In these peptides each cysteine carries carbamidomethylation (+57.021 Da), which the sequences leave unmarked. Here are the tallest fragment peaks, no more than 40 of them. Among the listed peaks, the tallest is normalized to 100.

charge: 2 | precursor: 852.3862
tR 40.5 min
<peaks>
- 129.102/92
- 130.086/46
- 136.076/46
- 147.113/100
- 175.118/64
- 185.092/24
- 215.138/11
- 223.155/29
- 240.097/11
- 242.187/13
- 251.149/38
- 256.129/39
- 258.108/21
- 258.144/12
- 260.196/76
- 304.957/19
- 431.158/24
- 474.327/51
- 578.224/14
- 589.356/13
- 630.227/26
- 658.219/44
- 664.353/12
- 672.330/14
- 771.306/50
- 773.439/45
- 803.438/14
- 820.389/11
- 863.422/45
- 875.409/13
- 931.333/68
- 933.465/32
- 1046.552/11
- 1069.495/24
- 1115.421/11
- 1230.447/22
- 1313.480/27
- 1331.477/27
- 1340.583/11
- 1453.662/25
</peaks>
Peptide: DSGTCHLCPSN(deam)TILK (99%)
Modified residues: deamidation on N11; Calculated mass: 1702.7655 Da; Precursor mass error: -4.5 ppm; Intensity explained: 66%; Bonds covered: 8 of 14; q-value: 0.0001; Taxon: Mus musculus; Measured neutral mass: 1702.758 Da; Residues the ladder does not order: D1-T4, C5-H6, P9-S10, T12-I13
Explained peaks: 129.102 y1-H2O | 130.086 y1-NH3 | 147.113 y1 | 185.092 PS internal | 215.138 TI internal | 223.155 HL-CO internal | 242.187 y2-H2O | 251.149 HL internal | 260.196 y2 | 474.327 y4 | 589.356 y5 | 630.227 a6 | 658.219 b6 | 672.330 y11++ | 771.306 b7 | 773.439 y7 | 931.333 b8 | 933.465 y8 | 1046.552 y9 | 1115.421 b10 | 1230.447 b11 | 1313.480 b12-H2O

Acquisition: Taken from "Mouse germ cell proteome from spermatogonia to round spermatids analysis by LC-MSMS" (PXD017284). Sample from Mus musculus. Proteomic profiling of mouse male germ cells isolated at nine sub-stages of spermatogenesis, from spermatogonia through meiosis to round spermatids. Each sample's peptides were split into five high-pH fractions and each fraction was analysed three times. Sample details: material: male germ cells; time: round spermatids; fraction: fraction 1. The protease used was trypsin. Setup: Q Exactive HF, HCD.